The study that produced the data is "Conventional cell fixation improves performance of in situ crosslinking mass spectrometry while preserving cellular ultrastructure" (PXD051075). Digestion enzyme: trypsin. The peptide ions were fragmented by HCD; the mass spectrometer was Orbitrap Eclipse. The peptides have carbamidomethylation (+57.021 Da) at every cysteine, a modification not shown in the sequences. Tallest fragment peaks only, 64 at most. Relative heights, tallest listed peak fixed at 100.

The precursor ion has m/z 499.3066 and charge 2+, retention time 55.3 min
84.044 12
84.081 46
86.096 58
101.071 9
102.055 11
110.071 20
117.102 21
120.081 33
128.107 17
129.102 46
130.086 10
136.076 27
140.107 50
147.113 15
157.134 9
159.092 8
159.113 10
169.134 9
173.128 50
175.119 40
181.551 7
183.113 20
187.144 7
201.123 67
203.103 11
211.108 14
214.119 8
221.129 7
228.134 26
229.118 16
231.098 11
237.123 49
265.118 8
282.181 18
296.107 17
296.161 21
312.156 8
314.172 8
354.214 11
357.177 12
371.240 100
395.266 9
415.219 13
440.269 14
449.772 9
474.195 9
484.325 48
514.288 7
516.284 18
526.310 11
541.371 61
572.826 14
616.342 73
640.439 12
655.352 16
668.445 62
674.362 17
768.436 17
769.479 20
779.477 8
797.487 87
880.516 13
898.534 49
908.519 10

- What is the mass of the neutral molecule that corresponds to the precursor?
  Neutral mass: 996.599 Da; formula: (m/z − 1.00728) × 2.

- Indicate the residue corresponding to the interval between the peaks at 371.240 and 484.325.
  The gap equals 113.085 and corresponds to leucine or isoleucine (L/I), which has a residue mass of 113.084.

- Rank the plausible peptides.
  {"VTEK(+56.03)IPVR": "90%"}

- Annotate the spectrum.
  175.119 (y(1)), 371.240 (y(3)), 484.325 (y(4)), 668.445 (y(5)), 797.487 (y(6)), 898.534 (y(7)), 449.772 (y(7) 2+), 201.123 (b(2)), 514.288 (b(4)), 354.214 (y(3)-NH3), 779.477 (y(6)-H2O), 183.113 (b(2)-H2O), 312.156 (b(3)-H2O), 173.128 (a(2)), 203.103 (int(TE-CO)), 231.098 (int(TE)), 296.161 (int(EK(+56.03)-H2O)), 314.172 (int(EK(+56.03))), 395.266 (int(K(+56.03)IP)), 415.219 (int(TEK(+56.03))), 84.044 (imm(E-H2O)), 86.096 (imm(L/I)), 102.055 (imm(E))

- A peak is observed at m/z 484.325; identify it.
  What appears at m/z 484.325 is y(4), namely the last 4 residues (IPVR), charge 1+.

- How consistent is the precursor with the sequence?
  Theory gives m/z 499.3057; the error is then +1.9 ppm.

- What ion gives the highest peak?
  m/z 371.240: y(3), the last 3 residues (PVR), charge 1+.